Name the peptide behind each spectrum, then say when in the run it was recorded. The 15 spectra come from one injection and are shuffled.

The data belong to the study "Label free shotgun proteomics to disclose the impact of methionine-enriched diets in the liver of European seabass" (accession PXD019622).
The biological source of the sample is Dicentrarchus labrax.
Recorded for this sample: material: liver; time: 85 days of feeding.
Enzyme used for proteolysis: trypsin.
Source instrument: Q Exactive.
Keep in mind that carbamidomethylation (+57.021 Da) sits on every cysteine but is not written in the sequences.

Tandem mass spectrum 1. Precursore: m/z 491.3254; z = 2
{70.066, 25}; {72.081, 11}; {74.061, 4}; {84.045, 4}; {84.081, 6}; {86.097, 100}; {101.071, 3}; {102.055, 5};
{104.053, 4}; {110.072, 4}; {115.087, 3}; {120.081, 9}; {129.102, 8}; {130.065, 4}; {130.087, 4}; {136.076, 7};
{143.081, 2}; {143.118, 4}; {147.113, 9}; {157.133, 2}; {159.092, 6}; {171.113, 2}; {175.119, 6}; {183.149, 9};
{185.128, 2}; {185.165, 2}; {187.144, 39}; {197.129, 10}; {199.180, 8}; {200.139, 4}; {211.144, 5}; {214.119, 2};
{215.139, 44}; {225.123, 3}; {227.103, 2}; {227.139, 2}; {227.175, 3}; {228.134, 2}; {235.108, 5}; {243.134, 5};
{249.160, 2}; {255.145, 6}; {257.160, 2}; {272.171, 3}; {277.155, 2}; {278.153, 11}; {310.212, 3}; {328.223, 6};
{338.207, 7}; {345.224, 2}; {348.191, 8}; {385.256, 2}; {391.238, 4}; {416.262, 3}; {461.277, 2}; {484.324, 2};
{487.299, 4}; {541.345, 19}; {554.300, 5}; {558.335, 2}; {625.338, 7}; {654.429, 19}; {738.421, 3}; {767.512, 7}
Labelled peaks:
| m/z | ion |
|---|---|
| 175.119 | y1 +R |
| 272.171 | y2 +P |
| 385.256 | y3 +L |
| 484.324 | y4 +V |
| 541.345 | y5 +G |
| 654.429 | y6 +L |
| 767.512 | y7 +I |
| 215.139 | b2 +TL |
| 328.223 | b3 +I |
| 255.145 | y2-NH3 |
| 197.129 | b2-H2O |
| 310.212 | b3-H2O |
| 74.061 | a1 |
| 187.144 | a2 |
| 143.118 | int. LG-CO |
| 171.113 | int. LG |
| 183.149 | int. LP-CO |
| 199.180 | int. LI-CO |
| 211.144 | int. LP |
| 227.175 | int. LI |
| 70.066 | imm. P |
| 72.081 | imm. V |
| 86.097 | imm. L/I |
Possible peptides:
1. TLILGVLPR - 0.99
Apparently also in the isolation window: NLEPEWAAAAAAVR/3 at m/z 490.26, with b2 228.134, y3 345.224, y4 416.262, y5 487.299, y6 558.335
RT: 99.6 min

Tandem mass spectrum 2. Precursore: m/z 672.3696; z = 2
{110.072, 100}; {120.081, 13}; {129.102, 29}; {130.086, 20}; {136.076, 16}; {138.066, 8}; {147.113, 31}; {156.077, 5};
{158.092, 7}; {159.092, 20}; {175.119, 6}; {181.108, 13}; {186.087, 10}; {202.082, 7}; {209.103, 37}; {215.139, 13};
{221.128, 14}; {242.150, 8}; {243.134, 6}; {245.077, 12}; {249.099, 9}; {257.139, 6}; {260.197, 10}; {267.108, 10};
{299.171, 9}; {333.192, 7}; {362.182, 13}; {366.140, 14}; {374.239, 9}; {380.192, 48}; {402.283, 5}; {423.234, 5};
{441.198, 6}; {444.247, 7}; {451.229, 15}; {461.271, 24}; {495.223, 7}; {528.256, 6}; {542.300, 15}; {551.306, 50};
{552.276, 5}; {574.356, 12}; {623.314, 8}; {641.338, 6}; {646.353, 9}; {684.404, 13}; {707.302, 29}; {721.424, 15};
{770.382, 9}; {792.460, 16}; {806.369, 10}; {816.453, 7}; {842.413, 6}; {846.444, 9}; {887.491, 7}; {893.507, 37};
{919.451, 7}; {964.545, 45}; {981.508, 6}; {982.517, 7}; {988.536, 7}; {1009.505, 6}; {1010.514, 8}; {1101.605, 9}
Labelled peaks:
| m/z | ion |
|---|---|
| 147.113 | y1 +K |
| 260.197 | y2 +L |
| 374.239 | y3 +N |
| 461.271 | y4 +S |
| 574.356 | y5 +L |
| 721.424 | y6 +F |
| 792.460 | y7 +A |
| 893.507 | y8 +T |
| 964.545 | y9 +A |
| 1101.605 | y10 +H |
| 551.306 | y10 2+ |
| 243.134 | b2 +LE |
| 380.192 | b3 +H |
| 451.229 | b4 +A |
| 552.276 | b5 +T |
| 623.314 | b6 +A |
| 770.382 | b7 +F |
| 129.102 | y1-H2O |
| 130.086 | y1-NH3 |
| 444.247 | y4-NH3 |
| 542.300 | y10-H2O 2+ |
| 362.182 | b3-H2O |
| 215.139 | a2 |
| 423.234 | a4 |
| 181.108 | int. HA-CO |
| 202.082 | int. SN |
| 209.103 | int. HA |
| 249.099 | int. EH-H2O |
| 267.108 | int. EH |
| 110.072 | imm. H |
| 120.081 | imm. F |
Possible peptides:
1. LEHATAFLSNLK - 0.99
RT: 63.9 min

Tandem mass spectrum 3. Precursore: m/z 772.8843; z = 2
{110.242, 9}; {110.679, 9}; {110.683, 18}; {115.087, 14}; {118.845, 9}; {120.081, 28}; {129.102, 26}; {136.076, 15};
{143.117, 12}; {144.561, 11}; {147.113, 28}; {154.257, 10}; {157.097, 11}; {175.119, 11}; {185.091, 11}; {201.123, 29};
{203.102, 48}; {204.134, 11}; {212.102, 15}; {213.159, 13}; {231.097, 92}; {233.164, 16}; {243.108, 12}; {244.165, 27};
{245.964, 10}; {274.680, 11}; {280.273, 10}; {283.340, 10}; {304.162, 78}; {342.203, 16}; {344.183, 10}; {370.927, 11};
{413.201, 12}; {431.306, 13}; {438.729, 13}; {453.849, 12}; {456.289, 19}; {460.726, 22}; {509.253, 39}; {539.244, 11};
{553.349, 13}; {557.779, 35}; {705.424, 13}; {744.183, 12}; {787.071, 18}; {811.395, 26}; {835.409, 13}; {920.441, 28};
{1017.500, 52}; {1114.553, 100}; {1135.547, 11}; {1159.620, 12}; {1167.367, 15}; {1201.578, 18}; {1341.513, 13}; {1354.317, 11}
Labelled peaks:
| m/z | ion |
|---|---|
| 175.119 | y1 +R |
| 304.162 | y2 +E |
| 920.441 | y7 |
| 460.726 | y7 2+ |
| 1017.500 | y8 +P |
| 509.253 | y8 2+ |
| 1114.553 | y9 +P |
| 557.779 | y9 2+ |
| 1201.578 | y10 +S |
| 231.097 | b2 +TE |
| 344.183 | b3 +L |
| 413.201 | b4-H2O |
| 203.102 | a2 |
| 157.097 | int. SP-CO |
| 185.091 | int. SP |
| 201.123 | int. LS |
| 136.076 | imm. Y |
Possible peptides:
1. TELSPPPQYIDER - 0.99
RT: 63.5 min

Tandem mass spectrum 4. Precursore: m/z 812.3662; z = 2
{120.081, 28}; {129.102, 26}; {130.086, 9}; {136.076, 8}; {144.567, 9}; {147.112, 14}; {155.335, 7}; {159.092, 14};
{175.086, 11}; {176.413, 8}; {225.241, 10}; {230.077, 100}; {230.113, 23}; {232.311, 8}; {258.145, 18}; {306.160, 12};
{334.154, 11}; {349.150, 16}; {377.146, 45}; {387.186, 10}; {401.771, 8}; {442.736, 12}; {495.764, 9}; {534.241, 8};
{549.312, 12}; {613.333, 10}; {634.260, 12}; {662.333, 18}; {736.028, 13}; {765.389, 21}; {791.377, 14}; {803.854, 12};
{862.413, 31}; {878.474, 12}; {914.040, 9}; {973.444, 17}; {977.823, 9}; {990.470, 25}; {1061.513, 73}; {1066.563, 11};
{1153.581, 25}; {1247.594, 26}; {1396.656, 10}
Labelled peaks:
| m/z | ion |
|---|---|
| 147.112 | y1 +K |
| 534.241 | y4 +EEE |
| 662.333 | y5 +K |
| 791.377 | y6 +E |
| 862.413 | y7 +A |
| 990.470 | y8 +Q |
| 1061.513 | y9 +A |
| 1247.594 | y10 +W |
| 230.077 | b2 +DN |
| 377.146 | b3 +F |
| 634.260 | b5 +WA |
| 129.102 | y1-H2O |
| 130.086 | y1-NH3 |
| 258.145 | y2-H2O |
| 387.186 | y3-H2O |
| 973.444 | y8-NH3 |
| 349.150 | a3 |
| 803.854 | parent-NH3 2+ |
| 306.160 | int. FW-CO |
| 334.154 | int. FW |
| 120.081 | imm. F |
| 159.092 | imm. W |
Possible peptides:
1. DNFWAQAEKEEEK - 0.99
RT: 66.3 min

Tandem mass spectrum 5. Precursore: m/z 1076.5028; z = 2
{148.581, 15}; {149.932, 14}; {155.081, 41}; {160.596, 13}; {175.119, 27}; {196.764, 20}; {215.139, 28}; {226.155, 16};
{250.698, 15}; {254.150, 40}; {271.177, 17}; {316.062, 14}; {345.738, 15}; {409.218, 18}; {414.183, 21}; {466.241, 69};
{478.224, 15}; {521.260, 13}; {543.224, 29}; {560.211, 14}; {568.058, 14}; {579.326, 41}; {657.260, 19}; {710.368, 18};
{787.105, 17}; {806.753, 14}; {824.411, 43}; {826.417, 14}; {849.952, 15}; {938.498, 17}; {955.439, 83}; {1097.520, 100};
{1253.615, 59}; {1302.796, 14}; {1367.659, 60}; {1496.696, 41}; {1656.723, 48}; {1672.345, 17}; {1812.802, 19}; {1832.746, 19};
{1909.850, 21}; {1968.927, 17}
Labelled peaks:
| m/z | ion |
|---|---|
| 175.119 | y1 +R |
| 409.218 | y3 +SF |
| 466.241 | y4 +G |
| 579.326 | y5 +I |
| 710.368 | y6 +M |
| 824.411 | y7 +N |
| 1097.520 | y9 +CI |
| 1253.615 | y11 +GV |
| 1367.659 | y12 +N |
| 1496.696 | y13 +E |
| 1656.723 | y14 +C |
| 1812.802 | y16 +GV |
| 1909.850 | y17 +P |
| 955.439 | y17 2+ |
| 215.139 | a2 |
| 155.081 | int. PG |
| 254.150 | int. PGV |
| 414.183 | int. PGVC |
| 543.224 | int. PGVCE |
Possible peptides:
1. EIPGVCENGVCINMIGSFR - 0.99
RT: 123.6 min

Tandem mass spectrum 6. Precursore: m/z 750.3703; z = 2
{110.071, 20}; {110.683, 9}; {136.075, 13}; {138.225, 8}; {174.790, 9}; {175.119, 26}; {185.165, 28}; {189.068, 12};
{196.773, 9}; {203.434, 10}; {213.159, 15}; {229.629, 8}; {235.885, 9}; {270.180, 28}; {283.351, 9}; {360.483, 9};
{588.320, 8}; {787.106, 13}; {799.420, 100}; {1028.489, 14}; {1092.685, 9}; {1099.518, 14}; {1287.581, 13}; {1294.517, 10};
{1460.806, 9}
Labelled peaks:
| m/z | ion |
|---|---|
| 175.119 | y1 +R |
| 588.320 | y4 +YLH |
| 799.420 | y6 +PN |
| 1028.489 | y8 +ND |
| 1099.518 | y9 +A |
| 1287.581 | y11 +GM |
| 213.159 | b2 +VL |
| 270.180 | b3 +G |
| 185.165 | a2 |
| 189.068 | int. GM |
| 110.071 | imm. H |
| 136.075 | imm. Y |
Possible peptides:
1. VLGMANDPNYLHR - 0.90
RT: 56.2 min

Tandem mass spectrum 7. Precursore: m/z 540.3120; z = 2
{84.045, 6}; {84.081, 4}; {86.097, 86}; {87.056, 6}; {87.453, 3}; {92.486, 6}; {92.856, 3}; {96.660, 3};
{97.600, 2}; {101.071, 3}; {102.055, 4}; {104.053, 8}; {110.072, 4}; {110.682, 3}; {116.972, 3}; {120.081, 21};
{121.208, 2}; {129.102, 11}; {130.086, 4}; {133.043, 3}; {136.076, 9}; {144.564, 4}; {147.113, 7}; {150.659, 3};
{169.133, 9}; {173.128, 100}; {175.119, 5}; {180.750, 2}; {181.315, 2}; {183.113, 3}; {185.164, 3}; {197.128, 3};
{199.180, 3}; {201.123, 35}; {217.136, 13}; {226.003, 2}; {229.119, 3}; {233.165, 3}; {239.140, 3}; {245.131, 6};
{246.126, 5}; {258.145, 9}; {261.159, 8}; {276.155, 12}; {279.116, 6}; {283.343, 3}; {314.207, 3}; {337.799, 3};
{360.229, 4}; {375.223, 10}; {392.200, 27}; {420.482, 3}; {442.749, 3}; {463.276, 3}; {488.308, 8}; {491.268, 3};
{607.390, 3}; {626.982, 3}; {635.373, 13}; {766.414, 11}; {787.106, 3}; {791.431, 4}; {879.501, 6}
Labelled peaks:
| m/z | ion |
|---|---|
| 147.113 | y1 +K |
| 276.155 | y2 +E |
| 375.223 | y3 +V |
| 488.308 | y4 +L |
| 635.373 | y5 +F |
| 766.414 | y6 +M |
| 879.501 | y7 +L |
| 201.123 | b2 +SL |
| 314.207 | b3 +L |
| 129.102 | y1-H2O |
| 130.086 | y1-NH3 |
| 258.145 | y2-H2O |
| 183.113 | b2-H2O |
| 173.128 | a2 |
| 217.136 | int. LM-CO |
| 229.119 | int. VE |
| 233.165 | int. FL-CO |
| 245.131 | int. LM |
| 261.159 | int. FL |
| 279.116 | int. MF |
| 360.229 | int. FLV |
| 392.200 | int. LMF |
| 491.268 | int. MFLV |
| 84.045 | imm. E-H2O |
| 84.081 | imm. K-NH3 |
| 86.097 | imm. L/I |
| 102.055 | imm. E |
| 104.053 | imm. M |
| 120.081 | imm. F |
Possible peptides:
1. SLLMFLVEK - 0.99
RT: 128.4 min

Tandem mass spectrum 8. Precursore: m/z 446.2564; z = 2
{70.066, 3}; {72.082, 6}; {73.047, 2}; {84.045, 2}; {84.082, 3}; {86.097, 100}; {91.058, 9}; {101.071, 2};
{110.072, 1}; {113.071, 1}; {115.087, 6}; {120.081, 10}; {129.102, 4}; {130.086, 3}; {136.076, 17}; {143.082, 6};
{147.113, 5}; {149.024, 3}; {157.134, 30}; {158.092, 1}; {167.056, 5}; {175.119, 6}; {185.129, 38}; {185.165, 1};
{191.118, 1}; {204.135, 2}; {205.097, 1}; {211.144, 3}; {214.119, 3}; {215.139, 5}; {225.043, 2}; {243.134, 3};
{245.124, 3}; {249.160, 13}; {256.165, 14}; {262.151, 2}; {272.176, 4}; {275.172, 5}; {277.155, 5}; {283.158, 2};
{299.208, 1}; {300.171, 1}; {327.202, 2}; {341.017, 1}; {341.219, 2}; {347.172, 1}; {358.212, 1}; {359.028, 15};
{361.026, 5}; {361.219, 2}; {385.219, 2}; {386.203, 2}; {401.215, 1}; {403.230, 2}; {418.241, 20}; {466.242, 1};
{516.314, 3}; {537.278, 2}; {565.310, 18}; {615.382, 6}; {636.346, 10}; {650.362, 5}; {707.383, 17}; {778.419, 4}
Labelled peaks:
| m/z | ion |
|---|---|
| 175.119 | y1 +R |
| 262.151 | y2 +S |
| 361.219 | y3 +V |
| 418.241 | y4 +G |
| 565.310 | y5 +F |
| 283.158 | y5 2+ |
| 636.346 | y6 +A |
| 707.383 | y7 +A |
| 778.419 | y8 +A |
| 185.129 | b2 +LA |
| 256.165 | b3 +A |
| 327.202 | b4 +A |
| 158.092 | y1-NH3 |
| 245.124 | y2-NH3 |
| 401.215 | y4-NH3 |
| 157.134 | a2 |
| 299.208 | a4 |
| 115.087 | int. AA-CO |
| 143.082 | int. AA |
| 205.097 | int. FG |
| 214.119 | int. AAA |
| 347.172 | int. AAFG |
| 72.082 | imm. V |
| 86.097 | imm. L/I |
| 120.081 | imm. F |
Possible peptides:
1. LAAAFGVSR - 0.99
RT: 47.1 min

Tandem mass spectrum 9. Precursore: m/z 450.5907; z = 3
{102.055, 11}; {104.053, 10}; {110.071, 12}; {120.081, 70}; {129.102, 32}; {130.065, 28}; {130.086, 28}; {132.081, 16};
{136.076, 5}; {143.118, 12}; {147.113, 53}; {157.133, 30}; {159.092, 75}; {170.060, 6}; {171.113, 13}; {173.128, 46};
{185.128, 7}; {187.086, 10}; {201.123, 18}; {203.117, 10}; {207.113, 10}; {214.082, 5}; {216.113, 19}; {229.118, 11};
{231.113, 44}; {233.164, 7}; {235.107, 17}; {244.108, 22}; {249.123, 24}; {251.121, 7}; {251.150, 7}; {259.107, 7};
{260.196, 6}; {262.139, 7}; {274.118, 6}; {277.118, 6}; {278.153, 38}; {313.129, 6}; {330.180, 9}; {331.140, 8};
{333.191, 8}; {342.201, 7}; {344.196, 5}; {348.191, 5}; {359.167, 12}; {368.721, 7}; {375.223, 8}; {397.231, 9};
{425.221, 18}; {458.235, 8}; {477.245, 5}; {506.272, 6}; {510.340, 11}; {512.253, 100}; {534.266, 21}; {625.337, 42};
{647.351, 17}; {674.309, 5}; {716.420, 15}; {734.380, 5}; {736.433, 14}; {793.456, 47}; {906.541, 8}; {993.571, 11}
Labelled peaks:
| m/z | ion |
|---|---|
| 147.113 | y1 +K |
| 260.196 | y2 +I |
| 510.340 | y4 +HL |
| 736.433 | y6 +PE |
| 368.721 | y6 2+ |
| 793.456 | y7 +G |
| 397.231 | y7 2+ |
| 906.541 | y8 +I |
| 993.571 | y9 +S |
| 171.113 | b2 +LG |
| 129.102 | y1-H2O |
| 130.086 | y1-NH3 |
| 143.118 | a2 |
| 313.129 | int. GWS-H2O |
| 331.140 | int. GWS |
| 477.245 | int. PEHL |
| 102.055 | imm. E |
| 110.071 | imm. H |
| 159.092 | imm. W |
Possible peptides:
1. LGWSIGPEHLIK - 0.99
RT: 87.7 min

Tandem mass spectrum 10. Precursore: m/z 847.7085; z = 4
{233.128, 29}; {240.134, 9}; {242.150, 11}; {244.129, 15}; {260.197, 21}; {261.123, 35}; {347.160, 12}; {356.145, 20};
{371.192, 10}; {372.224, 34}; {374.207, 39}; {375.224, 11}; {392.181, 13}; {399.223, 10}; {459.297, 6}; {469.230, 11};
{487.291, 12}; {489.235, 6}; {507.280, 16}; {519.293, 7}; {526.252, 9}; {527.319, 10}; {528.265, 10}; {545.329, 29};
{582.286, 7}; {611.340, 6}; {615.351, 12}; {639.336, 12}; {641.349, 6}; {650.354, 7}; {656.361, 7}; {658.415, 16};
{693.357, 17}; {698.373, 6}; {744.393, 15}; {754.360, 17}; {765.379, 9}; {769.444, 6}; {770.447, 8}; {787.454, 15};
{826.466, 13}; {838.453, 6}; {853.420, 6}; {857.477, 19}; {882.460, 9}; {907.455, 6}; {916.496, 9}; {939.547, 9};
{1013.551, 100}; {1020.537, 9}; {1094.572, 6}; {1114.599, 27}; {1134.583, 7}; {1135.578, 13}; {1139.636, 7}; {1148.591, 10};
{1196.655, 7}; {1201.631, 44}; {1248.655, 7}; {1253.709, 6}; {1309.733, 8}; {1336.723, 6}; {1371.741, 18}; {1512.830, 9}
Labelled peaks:
| m/z | ion |
|---|---|
| 260.197 | y2 +KL |
| 375.224 | y3 +D |
| 545.329 | y5 +GI |
| 658.415 | y6 +L |
| 787.454 | y7 +E |
| 916.496 | y8 +E |
| 1013.551 | y9 +P |
| 507.280 | y9 2+ |
| 1114.599 | y10 +T |
| 1201.631 | y11 +S |
| 1371.741 | y13 +GI |
| 392.181 | b3 +DIY |
| 489.235 | b4 +P |
| 765.379 | b6 +YL |
| 1248.655 | b10 |
| 527.319 | y5-H2O |
| 769.444 | y7-H2O |
| 233.128 | int. YP-CO |
| 242.150 | int. IQ |
| 244.129 | int. DK |
| 261.123 | int. YP |
| 356.145 | int. PEE |
| 371.192 | int. IQE |
| 374.207 | int. IYP |
| 399.223 | int. PTLS |
| 469.230 | int. PEEL |
| 487.291 | int. PYLI |
| 526.252 | int. PEELG |
| 528.265 | int. PTLSE |
| 615.351 | int. PYLIQ |
| 639.336 | int. PEELGI |
| 641.349 | int. PTLSEL |
| 744.393 | int. PYLIQE |
Possible peptides:
1. DIYPYLIQELKPTLSELGISTPEELGIDKL - 0.99
RT: 149.5 min

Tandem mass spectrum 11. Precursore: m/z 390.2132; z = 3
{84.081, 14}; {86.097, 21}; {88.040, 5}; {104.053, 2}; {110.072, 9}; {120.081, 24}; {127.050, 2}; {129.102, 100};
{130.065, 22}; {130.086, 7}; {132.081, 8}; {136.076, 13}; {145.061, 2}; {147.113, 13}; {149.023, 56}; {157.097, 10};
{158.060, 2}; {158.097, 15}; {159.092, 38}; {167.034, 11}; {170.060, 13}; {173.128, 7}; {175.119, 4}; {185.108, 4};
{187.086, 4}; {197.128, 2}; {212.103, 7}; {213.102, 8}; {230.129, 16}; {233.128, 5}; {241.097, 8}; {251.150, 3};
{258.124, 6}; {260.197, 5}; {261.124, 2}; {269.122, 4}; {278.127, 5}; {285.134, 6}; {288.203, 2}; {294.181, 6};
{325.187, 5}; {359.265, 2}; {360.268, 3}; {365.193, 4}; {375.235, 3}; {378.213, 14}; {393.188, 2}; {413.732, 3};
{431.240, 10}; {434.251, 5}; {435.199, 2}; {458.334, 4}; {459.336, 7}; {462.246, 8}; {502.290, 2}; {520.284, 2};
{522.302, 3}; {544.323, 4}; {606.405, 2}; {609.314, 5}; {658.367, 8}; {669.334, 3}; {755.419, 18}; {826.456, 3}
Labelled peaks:
| m/z | ion |
|---|---|
| 147.113 | y1 +K |
| 294.181 | y2 +F |
| 431.240 | y3 +H |
| 544.323 | y4 +L |
| 658.367 | y5 +N |
| 755.419 | y6 +P |
| 378.213 | y6 2+ |
| 826.456 | y7 +A |
| 413.732 | y7 2+ |
| 157.097 | b2 +GV |
| 130.086 | y1-NH3 |
| 129.102 | a2 |
| 212.103 | int. PN |
| 230.129 | int. WA-CO |
| 251.150 | int. LH |
| 258.124 | int. WA |
| 285.134 | int. HF |
| 325.187 | int. PNL |
| 365.193 | int. NLH |
| 462.246 | int. PNLH |
| 609.314 | int. PNLHF |
| 84.081 | imm. K-NH3 |
| 86.097 | imm. L/I |
| 110.072 | imm. H |
| 120.081 | imm. F |
| 159.092 | imm. W |
Possible peptides:
1. GVWAPNLHFK - 0.99
RT: 71.0 min

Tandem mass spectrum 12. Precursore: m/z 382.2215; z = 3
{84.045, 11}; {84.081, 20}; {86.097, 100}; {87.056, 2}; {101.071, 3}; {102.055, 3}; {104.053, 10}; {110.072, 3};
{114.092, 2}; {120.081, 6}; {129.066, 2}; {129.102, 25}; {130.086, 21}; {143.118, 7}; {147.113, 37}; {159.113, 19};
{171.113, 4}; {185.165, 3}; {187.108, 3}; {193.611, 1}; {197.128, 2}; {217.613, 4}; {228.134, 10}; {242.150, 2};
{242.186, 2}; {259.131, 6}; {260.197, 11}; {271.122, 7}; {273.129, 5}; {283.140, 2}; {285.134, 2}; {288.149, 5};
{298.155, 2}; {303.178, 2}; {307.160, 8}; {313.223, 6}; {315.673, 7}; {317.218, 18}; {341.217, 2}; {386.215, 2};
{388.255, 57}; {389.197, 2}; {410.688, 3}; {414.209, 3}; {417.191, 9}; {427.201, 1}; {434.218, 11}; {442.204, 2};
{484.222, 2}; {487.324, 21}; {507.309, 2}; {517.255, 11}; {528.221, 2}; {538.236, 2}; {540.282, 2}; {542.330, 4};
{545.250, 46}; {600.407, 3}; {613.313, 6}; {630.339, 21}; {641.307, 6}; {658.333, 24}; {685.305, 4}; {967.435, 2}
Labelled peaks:
| m/z | ion |
|---|---|
| 147.113 | y1 +K |
| 260.197 | y2 +L |
| 317.218 | y3 +G |
| 159.113 | y3 2+ |
| 388.255 | y4 +A |
| 487.324 | y5 +V |
| 600.407 | y6 +L |
| 507.309 | y9 2+ +REQ |
| 288.149 | b2 +MR |
| 417.191 | b3 +E |
| 545.250 | b4 +Q |
| 273.129 | b4 2+ |
| 658.333 | b5 +L |
| 129.102 | y1-H2O |
| 130.086 | y1-NH3 |
| 242.186 | y2-H2O |
| 271.122 | b2-NH3 |
| 528.221 | b4-NH3 |
| 641.307 | b5-NH3 |
| 389.197 | a3 |
| 517.255 | a4 |
| 630.339 | a5 |
| 129.066 | int. AG |
| 143.118 | int. VA-CO |
| 171.113 | int. VA |
| 228.134 | int. VAG |
| 242.150 | int. QL |
| 341.217 | int. QLV |
| 414.209 | int. REQ |
| 84.045 | imm. E-H2O |
| 84.081 | imm. K-NH3 |
| 86.097 | imm. L/I |
| 101.071 | imm. Q |
| 102.055 | imm. E |
| 104.053 | imm. M |
Possible peptides:
1. MREQLVAGLK - 0.99
RT: 35.5 min

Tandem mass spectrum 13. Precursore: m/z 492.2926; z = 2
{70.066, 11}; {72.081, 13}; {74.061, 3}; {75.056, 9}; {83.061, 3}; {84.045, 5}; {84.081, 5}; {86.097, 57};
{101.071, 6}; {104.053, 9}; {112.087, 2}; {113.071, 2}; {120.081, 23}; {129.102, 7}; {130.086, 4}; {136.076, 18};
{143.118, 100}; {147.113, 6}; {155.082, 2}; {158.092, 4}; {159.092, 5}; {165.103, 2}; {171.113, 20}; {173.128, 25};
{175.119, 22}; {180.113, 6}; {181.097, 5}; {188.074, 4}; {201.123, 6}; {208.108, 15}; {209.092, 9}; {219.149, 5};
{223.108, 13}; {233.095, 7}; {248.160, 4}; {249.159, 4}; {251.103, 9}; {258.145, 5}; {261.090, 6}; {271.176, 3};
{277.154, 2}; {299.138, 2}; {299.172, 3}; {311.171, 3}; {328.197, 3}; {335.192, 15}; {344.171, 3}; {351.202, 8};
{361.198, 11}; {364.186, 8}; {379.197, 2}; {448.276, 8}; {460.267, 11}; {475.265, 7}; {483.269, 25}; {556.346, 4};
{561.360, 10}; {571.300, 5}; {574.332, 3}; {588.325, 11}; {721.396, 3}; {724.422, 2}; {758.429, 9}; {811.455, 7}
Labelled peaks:
| m/z | ion |
|---|---|
| 175.119 | y1 +R |
| 361.198 | y2 +W |
| 460.267 | y3 +V |
| 588.325 | y4 +Q |
| 758.429 | y6 +GL |
| 158.092 | y1-NH3 |
| 344.171 | y2-NH3 |
| 571.300 | y4-NH3 |
| 299.172 | int. GLQ |
| 70.066 | imm. P |
| 72.081 | imm. V |
| 84.045 | imm. Q-NH3 |
| 84.081 | imm. K-NH3 |
| 86.097 | imm. L/I |
| 101.071 | imm. Q |
| 112.087 | imm. R-NH3 |
| 159.092 | imm. W |
Possible peptides:
1. KPGLQVWR - 0.99
RT: 60.5 min

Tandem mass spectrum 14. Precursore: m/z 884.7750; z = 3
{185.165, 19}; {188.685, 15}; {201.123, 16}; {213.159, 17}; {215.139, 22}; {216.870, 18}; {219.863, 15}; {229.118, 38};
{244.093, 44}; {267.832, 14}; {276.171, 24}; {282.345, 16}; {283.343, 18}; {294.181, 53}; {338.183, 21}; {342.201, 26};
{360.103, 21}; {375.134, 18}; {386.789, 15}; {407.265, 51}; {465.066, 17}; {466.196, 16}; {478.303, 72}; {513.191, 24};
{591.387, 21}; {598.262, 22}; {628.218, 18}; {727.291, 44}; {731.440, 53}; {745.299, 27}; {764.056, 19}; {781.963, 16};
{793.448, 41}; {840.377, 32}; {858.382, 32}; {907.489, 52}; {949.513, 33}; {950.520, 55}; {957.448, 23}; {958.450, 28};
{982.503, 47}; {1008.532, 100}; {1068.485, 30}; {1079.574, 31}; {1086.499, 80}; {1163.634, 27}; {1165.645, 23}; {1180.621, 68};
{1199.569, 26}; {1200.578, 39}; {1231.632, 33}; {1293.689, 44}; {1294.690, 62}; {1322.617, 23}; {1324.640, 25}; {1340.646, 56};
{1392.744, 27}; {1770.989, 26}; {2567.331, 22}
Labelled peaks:
| m/z | ion |
|---|---|
| 294.181 | y2 +FK |
| 407.265 | y3 +L |
| 478.303 | y4 +A |
| 591.387 | y5 +I |
| 793.448 | y7 +SD |
| 907.489 | y8 +N |
| 1008.532 | y9 +T |
| 1079.574 | y10 +A |
| 1180.621 | y11 +T |
| 1340.646 | y12 +C |
| 745.299 | b8 |
| 858.382 | b9 +L |
| 957.448 | b10 +V |
| 1086.499 | b11 +E |
| 1199.569 | b12 +I |
| 276.171 | y2-H2O |
| 513.191 | b6-H2O |
| 628.218 | b7-H2O |
| 727.291 | b8-H2O |
| 840.377 | b9-H2O |
| 1068.485 | b11-H2O |
| 185.165 | int. VL-CO |
| 201.123 | int. VE-CO |
| 213.159 | int. VL |
| 229.118 | int. VE |
| 342.201 | int. LVE |
| 360.103 | int. DED |
Possible peptides:
1. GAGTDEDVLVEILCTATNSDIALFK - 0.99
RT: 152.2 min

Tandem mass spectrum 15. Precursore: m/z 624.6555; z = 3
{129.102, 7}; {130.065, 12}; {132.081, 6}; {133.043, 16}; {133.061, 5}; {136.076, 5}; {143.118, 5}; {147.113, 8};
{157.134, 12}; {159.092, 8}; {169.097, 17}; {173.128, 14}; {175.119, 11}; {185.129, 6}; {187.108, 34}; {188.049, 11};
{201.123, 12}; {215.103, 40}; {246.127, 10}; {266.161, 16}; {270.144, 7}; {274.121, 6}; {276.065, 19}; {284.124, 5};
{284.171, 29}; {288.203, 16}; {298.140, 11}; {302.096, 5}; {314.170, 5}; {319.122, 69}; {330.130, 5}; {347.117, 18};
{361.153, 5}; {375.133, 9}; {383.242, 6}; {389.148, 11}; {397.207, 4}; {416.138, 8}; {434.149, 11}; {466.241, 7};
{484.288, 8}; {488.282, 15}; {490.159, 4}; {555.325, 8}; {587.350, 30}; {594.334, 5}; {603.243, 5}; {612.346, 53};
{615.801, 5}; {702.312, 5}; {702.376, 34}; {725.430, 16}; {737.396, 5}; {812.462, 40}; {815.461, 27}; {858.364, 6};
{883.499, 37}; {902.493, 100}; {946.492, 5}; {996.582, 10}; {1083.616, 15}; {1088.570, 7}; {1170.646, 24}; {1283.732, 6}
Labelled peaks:
| m/z | ion |
|---|---|
| 147.113 | y1 +K |
| 284.171 | y2 +H |
| 383.242 | y3 +V |
| 484.288 | y4 +T |
| 555.325 | y5 +A |
| 612.346 | y6 +G |
| 725.430 | y7 +L |
| 812.462 | y8 +S |
| 883.499 | y9 +A |
| 996.582 | y10 +L |
| 1083.616 | y11 +S |
| 1170.646 | y12 +S |
| 1283.732 | y13 +L |
| 215.103 | b2 +VD |
| 314.170 | b3 +V |
| 702.312 | b6 +DCL |
| 129.102 | y1-H2O |
| 266.161 | y2-H2O |
| 594.334 | y6-H2O |
| 858.364 | b8-H2O |
| 187.108 | a2 |
| 330.130 | int. DVD |
| 361.153 | int. CLS |
| 375.133 | int. VDC |
| 389.148 | int. DCL |
| 490.159 | int. DVDC |
| 133.043 | imm. C(cam) |
Possible peptides:
1. VDVDCLSSLASLGATVHK - 0.99
RT: 105.5 min